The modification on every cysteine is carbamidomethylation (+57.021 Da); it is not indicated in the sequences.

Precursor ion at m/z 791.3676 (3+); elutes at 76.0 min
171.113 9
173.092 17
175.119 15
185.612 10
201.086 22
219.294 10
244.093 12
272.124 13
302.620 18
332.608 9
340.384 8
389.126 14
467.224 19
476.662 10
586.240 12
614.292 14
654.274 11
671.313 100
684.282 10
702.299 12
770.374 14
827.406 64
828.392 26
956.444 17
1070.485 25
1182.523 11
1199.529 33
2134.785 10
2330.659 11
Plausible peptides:
  AEASDDLLSTGIENEGVGFYER, 0.99
Chemical formula: C101H154N26O40; Theoretical neutral mass: 2371.0816 Da; Explained intensity: 74%; Bond coverage: 12 of 21; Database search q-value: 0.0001; Protein match: Nephrocystin 3-like N-terminal domain-containing protein (ASPBRDRAFT_211648, A0A1L9U3L0); Residues: 2033-2054; Species: Aspergillus brasiliensis; Order not fixed by the main ion series: A1-E2, S4-L7, L8-I12, Y20-E21
Ion assignments: 171.11 is internal GI, 173.09 is a_2+, 175.12 is y_1+, 201.09 is b_2+, 244.09 is internal EN, 272.12 is b_3+, 389.13 is internal ASDD, 467.22 is y_3+, 614.29 is y_4+, 671.31 is y_5+, 684.28 is b_7-H2O+, 702.30 is b_7+, 770.37 is y_6+, 827.41 is y_7+, 956.44 is y_8+, 1070.49 is y_9+, 1199.53 is y_10+

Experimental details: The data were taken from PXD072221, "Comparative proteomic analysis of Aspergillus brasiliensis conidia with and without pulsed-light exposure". Organism(s): Aspergillus brasiliensis CBS 101740. Conditions of this sample: strain: CBS 101740; material: conidia; treatment: pulsed light; dose: 1.24 J/cm2. The protein sample was treated with trypsin for digestion. Acquired on Q Exactive HF.